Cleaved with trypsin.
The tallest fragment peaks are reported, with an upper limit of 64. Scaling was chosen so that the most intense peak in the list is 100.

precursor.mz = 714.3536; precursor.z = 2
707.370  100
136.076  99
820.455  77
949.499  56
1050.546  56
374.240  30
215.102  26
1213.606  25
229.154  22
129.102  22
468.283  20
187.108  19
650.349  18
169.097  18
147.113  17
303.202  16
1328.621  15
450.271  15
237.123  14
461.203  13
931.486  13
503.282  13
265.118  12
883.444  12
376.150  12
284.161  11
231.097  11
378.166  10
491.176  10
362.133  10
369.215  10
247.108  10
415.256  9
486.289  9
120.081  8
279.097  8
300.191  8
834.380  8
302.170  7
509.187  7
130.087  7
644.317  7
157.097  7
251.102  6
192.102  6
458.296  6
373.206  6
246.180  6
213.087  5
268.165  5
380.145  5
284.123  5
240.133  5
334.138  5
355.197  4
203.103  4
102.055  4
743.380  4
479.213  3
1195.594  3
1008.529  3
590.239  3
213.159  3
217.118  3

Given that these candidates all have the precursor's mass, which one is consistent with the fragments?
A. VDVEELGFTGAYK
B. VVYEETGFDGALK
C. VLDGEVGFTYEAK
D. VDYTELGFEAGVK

The answer is D. Matched fragment ions of the b and y series: 5 for A, 5 for B, 3 for C and 14 for D.

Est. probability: 99%
Interpreted peaks:
102.055 immonium E
120.081 immonium F
129.102 y1-H2O
130.087 y1-NH3
136.076 immonium Y
147.113 y1
157.097 internal-GV
187.108 a2
203.103 internal-TE-CO
213.087 internal-TE-H2O
215.102 b2
229.154 y2-NH3
231.097 internal-TE
237.123 internal-YT-CO
246.180 y2
247.108 internal-YT-H2O
251.102 internal-DY-CO
265.118 internal-YT
279.097 internal-DY
303.202 y3
334.138 internal-GFE
362.133 internal-DYT-H2O
374.240 y4
378.166 b3
380.145 internal-DYT
461.203 b4-H2O
479.213 b4
503.282 y5
509.187 internal-DYTE
590.239 b5-H2O
650.349 y6
707.370 y7
820.455 y8
931.486 y9-H2O
949.499 y9
1050.546 y10
1195.594 y11-H2O
1213.606 y11